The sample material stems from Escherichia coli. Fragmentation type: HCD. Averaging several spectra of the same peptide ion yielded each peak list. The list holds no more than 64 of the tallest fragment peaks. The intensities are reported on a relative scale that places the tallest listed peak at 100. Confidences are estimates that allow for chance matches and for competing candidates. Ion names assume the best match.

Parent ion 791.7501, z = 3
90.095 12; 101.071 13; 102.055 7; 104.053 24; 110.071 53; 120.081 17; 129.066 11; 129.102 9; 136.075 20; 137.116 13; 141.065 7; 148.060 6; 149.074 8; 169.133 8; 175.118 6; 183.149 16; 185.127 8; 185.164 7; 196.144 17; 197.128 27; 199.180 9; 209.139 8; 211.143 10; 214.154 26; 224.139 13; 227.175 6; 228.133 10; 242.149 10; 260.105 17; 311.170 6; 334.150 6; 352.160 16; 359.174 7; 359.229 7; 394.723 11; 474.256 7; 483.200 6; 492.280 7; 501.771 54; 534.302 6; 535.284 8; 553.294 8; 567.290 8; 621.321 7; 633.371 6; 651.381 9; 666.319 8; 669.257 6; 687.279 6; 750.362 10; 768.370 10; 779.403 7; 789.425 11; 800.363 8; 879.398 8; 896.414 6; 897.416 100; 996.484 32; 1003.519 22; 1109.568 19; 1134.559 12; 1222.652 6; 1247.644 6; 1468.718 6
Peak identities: y1 +E = 148.060; y5 = 687.279; y6 +L = 800.363; y7 +P = 897.416; y8 +V = 996.484; y9 +I = 1109.568; y10 +L = 1222.652; y12 +DM = 1468.718; b2 +QL = 242.149; y7-H2O = 879.398; b2-H2O = 224.139; b5-NH3 = 553.294; b6-H2O = 651.381; b7-NH3 = 789.425; b7-H2O²⁺ = 394.723; b9-NH3 = 1003.519; b9-H2O²⁺ = 501.771; b10-NH3 = 1134.559; b10-H2O²⁺ = 567.290; b11-NH3 = 1247.644; a1 = 101.071; a2 = 214.154; int VP-CO = 169.133; int PL-CO = 183.149; int VP = 197.128; int LI-CO = 199.180; int PL = 211.143; int LI = 227.175; int IN = 228.133; int HVD = 352.160; int HVDM = 483.200; int PLR(+10)D = 492.280; int PLR(+10)DE = 621.321; int PLR(+10)DEE = 750.362; imm. E = 102.055; imm. M = 104.053; imm. H = 110.071
Top candidate: QLINTVHVDMLIVPLR(+10)DEEE [good]
Modified residues: a heavy SILAC label on R16; Formula: C97[13C]6H171N23[15N]4O34S; Theoretical neutral mass: 2372.2285 Da; Organism: Escherichia coli; Order not shown by the fragments: Q1-L2, I3-V8, D9-M10, R16-E19